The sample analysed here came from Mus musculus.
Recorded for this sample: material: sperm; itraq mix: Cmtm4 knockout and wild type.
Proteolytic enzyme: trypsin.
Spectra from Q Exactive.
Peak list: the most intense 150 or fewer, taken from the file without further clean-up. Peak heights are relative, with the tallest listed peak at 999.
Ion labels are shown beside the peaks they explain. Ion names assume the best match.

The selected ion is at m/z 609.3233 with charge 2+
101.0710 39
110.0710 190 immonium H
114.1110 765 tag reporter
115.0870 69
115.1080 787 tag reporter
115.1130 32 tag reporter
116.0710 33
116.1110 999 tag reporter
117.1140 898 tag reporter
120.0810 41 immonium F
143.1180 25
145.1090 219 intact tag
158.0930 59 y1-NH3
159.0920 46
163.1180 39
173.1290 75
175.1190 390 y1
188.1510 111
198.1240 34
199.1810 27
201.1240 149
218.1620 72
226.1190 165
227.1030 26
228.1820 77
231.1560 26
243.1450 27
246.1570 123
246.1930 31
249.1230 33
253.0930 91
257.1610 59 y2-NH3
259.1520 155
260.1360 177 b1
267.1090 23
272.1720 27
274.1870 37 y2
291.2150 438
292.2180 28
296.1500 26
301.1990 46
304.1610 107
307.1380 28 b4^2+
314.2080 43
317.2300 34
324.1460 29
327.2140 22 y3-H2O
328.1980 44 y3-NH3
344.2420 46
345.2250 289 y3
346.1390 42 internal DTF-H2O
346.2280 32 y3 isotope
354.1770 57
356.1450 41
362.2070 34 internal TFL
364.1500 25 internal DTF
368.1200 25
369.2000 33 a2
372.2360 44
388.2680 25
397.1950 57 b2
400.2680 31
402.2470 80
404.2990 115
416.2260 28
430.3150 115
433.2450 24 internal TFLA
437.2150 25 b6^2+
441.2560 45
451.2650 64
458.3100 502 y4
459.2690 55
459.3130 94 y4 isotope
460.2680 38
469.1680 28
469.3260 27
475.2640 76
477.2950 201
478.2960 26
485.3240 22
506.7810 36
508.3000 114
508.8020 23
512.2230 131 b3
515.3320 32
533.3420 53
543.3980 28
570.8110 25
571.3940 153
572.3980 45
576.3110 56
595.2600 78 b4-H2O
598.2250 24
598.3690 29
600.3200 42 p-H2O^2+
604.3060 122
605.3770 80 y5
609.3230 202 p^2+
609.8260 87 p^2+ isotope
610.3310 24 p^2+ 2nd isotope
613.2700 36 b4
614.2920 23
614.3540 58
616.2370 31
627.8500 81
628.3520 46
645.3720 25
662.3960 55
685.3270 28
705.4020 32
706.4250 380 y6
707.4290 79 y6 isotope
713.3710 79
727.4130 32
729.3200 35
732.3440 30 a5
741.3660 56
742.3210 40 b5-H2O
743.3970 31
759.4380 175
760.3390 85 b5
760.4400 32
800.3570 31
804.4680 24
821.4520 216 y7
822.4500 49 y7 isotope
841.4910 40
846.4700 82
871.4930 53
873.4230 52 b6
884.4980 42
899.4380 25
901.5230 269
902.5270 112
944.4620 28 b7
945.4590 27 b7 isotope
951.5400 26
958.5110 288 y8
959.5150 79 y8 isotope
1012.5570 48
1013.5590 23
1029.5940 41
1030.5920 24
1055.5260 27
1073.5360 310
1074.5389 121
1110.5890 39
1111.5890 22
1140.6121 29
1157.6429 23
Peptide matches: {"[iTRAQ4plex]-DHDTFLAVR": "near certain, 99%"}
Elemental formula: C51[13C]3H84N15[15N]O16
Explained intensity: 55%
Bond coverage: 8 of 8
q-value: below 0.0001
Source protein: Vesicular integral-membrane protein VIP36 (Lman2, Q9DBH5)
Taxon: Mus musculus
Observed mass: 1216.632 Da
Order not fixed by the main ion series: none